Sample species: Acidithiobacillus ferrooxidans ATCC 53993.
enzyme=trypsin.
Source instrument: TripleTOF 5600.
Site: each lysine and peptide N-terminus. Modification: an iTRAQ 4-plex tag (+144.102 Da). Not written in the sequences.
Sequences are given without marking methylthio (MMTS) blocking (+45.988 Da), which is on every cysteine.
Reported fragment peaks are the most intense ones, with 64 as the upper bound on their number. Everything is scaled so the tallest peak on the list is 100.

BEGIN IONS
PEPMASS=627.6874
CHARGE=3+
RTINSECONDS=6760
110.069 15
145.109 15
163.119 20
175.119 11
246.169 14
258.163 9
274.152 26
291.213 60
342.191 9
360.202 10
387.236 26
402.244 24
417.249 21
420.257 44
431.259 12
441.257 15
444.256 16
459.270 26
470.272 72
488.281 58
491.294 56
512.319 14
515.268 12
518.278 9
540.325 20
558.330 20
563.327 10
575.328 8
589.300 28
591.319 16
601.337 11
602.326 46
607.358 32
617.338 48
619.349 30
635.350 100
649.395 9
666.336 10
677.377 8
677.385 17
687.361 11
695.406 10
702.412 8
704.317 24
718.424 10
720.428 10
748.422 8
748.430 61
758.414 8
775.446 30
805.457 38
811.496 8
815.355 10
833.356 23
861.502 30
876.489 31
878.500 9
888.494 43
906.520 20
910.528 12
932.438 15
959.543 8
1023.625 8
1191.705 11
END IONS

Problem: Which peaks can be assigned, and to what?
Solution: 291.213 is y1 +K, 420.257 is y2 +E, 491.294 is y3 +A, 619.349 is y4 +Q, 718.424 is y5 +V, 775.446 is y6 +G, 876.489 is y7 +T, 274.152 is b1 +E, 387.236 is b2 +L, 488.281 is b3 +T, 635.350 is b4 +F, 748.430 is b5 +I, 805.457 is b6 +G, 906.520 is b7 +T, 402.244 is y2-H2O, 601.337 is y4-H2O, 602.326 is y4-NH3, 758.414 is y6-NH3, 470.272 is b3-H2O, 617.338 is b4-H2O, 888.494 is b7-H2O, 607.358 is a4, 145.109 is tag ion

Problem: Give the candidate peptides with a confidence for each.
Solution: {"ELTFIGTVTGVQAEK": "99%"}

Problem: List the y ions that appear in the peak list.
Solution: y1, y2, y3, y4, y5, y6 and y7.